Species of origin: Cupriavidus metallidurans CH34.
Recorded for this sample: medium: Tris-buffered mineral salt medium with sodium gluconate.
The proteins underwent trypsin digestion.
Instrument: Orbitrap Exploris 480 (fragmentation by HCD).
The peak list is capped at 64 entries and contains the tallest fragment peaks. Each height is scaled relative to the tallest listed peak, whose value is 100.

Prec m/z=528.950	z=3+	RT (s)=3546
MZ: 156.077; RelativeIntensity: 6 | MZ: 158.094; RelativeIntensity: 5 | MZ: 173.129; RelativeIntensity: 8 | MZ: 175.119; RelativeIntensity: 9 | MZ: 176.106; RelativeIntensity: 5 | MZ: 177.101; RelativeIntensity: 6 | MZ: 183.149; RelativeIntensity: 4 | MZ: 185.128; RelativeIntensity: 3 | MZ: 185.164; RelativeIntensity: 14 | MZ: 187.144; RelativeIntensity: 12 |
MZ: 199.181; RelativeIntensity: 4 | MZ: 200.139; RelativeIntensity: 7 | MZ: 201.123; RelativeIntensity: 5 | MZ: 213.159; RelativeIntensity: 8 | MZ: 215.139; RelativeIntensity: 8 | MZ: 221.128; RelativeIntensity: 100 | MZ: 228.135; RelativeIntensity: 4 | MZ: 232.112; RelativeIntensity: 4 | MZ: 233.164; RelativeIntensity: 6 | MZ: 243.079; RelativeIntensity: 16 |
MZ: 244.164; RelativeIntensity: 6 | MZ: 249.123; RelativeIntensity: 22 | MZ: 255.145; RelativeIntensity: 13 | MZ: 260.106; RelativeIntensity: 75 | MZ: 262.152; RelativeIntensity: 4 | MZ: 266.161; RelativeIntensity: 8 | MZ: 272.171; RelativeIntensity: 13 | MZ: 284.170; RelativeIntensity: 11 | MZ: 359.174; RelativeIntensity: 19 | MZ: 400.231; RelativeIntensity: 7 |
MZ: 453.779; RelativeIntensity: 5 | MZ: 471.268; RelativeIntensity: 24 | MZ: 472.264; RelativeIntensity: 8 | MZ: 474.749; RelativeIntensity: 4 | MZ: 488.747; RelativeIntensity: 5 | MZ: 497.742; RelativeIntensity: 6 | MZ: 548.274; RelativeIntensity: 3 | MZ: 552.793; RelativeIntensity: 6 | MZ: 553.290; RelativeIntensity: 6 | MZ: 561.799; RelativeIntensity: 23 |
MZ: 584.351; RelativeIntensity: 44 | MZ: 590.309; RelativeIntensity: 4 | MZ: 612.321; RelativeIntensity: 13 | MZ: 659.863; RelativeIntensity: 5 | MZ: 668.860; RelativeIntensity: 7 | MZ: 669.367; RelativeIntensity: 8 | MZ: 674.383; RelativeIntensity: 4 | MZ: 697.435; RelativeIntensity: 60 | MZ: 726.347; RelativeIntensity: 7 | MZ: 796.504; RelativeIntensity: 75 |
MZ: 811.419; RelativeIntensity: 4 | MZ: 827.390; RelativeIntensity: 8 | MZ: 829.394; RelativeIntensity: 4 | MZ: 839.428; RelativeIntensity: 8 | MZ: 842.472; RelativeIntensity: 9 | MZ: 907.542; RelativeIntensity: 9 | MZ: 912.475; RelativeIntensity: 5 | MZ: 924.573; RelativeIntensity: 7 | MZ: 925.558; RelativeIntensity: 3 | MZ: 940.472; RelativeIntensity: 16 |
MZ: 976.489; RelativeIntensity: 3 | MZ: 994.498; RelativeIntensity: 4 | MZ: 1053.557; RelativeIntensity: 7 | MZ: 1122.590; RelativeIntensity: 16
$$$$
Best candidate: TFITPLDRDEIHK (0.90)
Calculated mass: 1583.8308 Da
Protein: DUF47 domain-containing protein (Rmet_1974, Q1LLX3)
Protein positions: 68-80
Order not shown by the fragments: T1-F2, P5-I11, H12-K13
Interpreted peaks: 221.128 [a2]; 249.123 [b2]; 266.161 [y2-H2O]; 284.170 [y2]; 552.793 [y9-H2O^2]; 553.290 [y9-NH3^2]; 561.799 [y9^2]; 612.321 [y10^2]; 659.863 [y11-H2O^2]; 668.860 [y11^2]; 669.367 [y11^2 isotope]; 1122.590 [y9]
Looks chimeric with: MQVILAQPR, charge 2, m/z 528.31; its peaks: 175.119 [y1]; 260.106 [b2]; 272.171 [y2]; 359.174 [b3]; 400.231 [y3]; 471.268 [y4]; 584.351 [y5]; 697.435 [y6]; 796.504 [y7]